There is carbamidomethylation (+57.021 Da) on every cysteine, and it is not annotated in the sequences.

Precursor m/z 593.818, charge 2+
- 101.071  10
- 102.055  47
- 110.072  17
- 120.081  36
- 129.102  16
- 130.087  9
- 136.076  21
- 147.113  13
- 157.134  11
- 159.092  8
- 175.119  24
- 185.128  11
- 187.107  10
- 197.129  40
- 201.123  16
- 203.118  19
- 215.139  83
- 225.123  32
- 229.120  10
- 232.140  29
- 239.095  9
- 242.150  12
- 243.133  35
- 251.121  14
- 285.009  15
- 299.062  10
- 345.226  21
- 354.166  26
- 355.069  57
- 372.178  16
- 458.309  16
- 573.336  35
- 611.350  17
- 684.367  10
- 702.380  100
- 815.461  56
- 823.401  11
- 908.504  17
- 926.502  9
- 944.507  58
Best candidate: ELEIEDLLGR
Certainty: almost certain
Mods: none
Elemental formula: C51H87N13O19
Intensity explained: 62%
Bond coverage: 8 of 9
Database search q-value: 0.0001
Observed mass: 1185.621 Da
Order not fixed by the main ion series: E1-L2
Ion assignments:
- 101.071  10 [none]
- 102.055  47 [a1]
- 110.072  17 [none]
- 120.081  36 [none]
- 129.102  16 [none]
- 130.087  9 [none]
- 136.076  21 [none]
- 147.113  13 [none]
- 157.134  11 [none]
- 159.092  8 [none]
- 175.119  24 [y1]
- 185.128  11 [none]
- 187.107  10 [none]
- 197.129  40 [none]
- 201.123  16 [int DL-CO]
- 203.118  19 [none]
- 215.139  83 [a2]
- 225.123  32 [b2-H2O]
- 229.120  10 [int DL]
- 232.140  29 [y2]
- 239.095  9 [none]
- 242.150  12 [none]
- 243.133  35 [b2]
- 251.121  14 [none]
- 285.009  15 [none]
- 299.062  10 [none]
- 345.226  21 [y3]
- 354.166  26 [b3-H2O]
- 355.069  57 [none]
- 372.178  16 [b3]
- 458.309  16 [y4]
- 573.336  35 [y5]
- 611.350  17 [none]
- 684.367  10 [y6-H2O]
- 702.380  100 [y6]
- 815.461  56 [y7]
- 823.401  11 [none]
- 908.504  17 [none]
- 926.502  9 [y8-H2O]
- 944.507  58 [y8]

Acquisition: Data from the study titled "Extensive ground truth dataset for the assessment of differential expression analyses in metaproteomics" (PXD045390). enzyme=trypsin. How were the spectra acquired? On Orbitrap Exploris 480, using HCD.